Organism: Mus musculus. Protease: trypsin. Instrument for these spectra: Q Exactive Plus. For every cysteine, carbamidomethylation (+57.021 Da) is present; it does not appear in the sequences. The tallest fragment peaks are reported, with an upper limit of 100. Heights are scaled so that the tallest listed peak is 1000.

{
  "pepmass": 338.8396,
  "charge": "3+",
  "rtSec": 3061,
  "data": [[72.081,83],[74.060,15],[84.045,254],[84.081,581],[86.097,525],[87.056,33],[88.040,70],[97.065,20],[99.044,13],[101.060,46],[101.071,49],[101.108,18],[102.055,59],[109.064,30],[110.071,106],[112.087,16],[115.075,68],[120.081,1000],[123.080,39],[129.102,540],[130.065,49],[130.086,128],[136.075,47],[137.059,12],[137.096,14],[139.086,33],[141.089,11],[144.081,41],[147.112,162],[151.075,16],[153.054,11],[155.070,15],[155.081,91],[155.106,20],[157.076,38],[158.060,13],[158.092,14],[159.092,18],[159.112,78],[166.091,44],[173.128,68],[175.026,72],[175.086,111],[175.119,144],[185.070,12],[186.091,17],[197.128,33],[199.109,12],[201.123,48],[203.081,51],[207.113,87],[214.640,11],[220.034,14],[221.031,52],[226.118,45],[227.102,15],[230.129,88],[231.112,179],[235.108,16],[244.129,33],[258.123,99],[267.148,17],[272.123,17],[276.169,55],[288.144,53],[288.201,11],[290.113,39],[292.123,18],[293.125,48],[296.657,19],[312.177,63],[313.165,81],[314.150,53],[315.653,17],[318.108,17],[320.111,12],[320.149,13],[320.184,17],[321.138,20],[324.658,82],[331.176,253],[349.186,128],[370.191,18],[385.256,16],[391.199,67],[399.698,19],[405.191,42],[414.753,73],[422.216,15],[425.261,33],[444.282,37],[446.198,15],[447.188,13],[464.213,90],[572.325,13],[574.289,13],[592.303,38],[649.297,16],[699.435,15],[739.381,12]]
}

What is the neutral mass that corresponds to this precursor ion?
Mass (neutral) 1013.497 Da, computed as (m/z − 1.00728) × 3.

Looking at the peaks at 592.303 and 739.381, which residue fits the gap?
Between the peaks lies a gap of 147.078, matching phenylalanine (F), for which the residue mass is 147.068.

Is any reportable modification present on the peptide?
Yes (oxidation on W6).

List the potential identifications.
QFFKDW[+15.9949]K
ID confidence: 90%

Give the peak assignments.
ion	m/z
y(1)(2+)	74.060
imm(Q-NH3)	84.045
imm(K-NH3)	84.081
imm(D)	88.040
a(1)	101.071
imm(K)	101.108
imm(F)	120.081
y(1)-H2O	129.102
y(1)-NH3	130.086
y(1)	147.112
imm(W)	159.092
b(2)-H2O	258.123
b(4)-H2O(2+)	267.148
y(4)-NH3(2+)	288.144
y(4)(2+)	296.657
b(5)-H2O(2+)	324.658
y(2)-H2O	331.176
y(2)	349.186
y(5)(2+)	370.191
int. FKD	391.199
b(3)-H2O	405.191
y(3)-H2O	446.198
y(3)-NH3	447.188
y(3)	464.213
y(4)	592.303
b(5)-NH3	649.297
y(5)	739.381

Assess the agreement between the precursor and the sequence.
The m/z calculates to 338.8396, so the error is -0.1 ppm.

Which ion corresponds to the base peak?
The ion imm(F) gives the peak at m/z 120.081; it corresponds to the immonium ion of phenylalanine.